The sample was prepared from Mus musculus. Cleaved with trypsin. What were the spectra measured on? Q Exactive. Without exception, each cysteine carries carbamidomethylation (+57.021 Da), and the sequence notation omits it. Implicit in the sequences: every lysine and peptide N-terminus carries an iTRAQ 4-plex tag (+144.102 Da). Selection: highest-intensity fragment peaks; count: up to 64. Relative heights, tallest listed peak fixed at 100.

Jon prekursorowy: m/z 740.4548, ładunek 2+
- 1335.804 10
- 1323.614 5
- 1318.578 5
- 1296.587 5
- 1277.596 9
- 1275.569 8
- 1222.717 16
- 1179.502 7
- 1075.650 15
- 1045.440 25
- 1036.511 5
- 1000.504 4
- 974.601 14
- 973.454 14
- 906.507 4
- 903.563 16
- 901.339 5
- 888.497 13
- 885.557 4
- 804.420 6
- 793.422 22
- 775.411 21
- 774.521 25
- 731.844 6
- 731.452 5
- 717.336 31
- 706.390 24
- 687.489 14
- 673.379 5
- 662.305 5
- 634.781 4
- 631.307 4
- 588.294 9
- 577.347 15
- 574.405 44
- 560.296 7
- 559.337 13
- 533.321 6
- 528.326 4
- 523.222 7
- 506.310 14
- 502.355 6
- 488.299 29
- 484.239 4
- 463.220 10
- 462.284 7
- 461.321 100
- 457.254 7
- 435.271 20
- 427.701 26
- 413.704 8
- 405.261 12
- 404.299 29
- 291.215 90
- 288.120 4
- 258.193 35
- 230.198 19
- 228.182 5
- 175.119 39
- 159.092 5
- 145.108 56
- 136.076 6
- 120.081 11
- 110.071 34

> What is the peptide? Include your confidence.
1) LFTAESLIGLK (prob. 99%)

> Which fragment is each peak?
| m/z | ion |
|---|---|
| 291.215 | y1 |
| 404.299 | y2 |
| 461.321 | y3 |
| 574.405 | y4 |
| 687.489 | y5 |
| 774.521 | y6 |
| 903.563 | y7 |
| 974.601 | y8 |
| 1075.650 | y9 |
| 1222.717 | y10 |
| 258.193 | b1 |
| 405.261 | b2 |
| 506.310 | b3 |
| 577.347 | b4 |
| 706.390 | b5 |
| 793.422 | b6 |
| 906.507 | b7 |
| 885.557 | y7-H2O |
| 488.299 | b3-H2O |
| 559.337 | b4-H2O |
| 775.411 | b6-H2O |
| 888.497 | b7-H2O |
| 230.198 | a1 |
| 731.452 | parent-H2O²⁺ |
| 288.120 | internal AES |
| 120.081 | F immonium |
| 145.108 | cleaved tag |

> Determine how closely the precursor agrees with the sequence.
Against the calculated m/z of 740.4549, the error is -0.1 ppm.

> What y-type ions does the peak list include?
y1, y2, y3, y4, y5, y6, y7, y8, y9 and y10.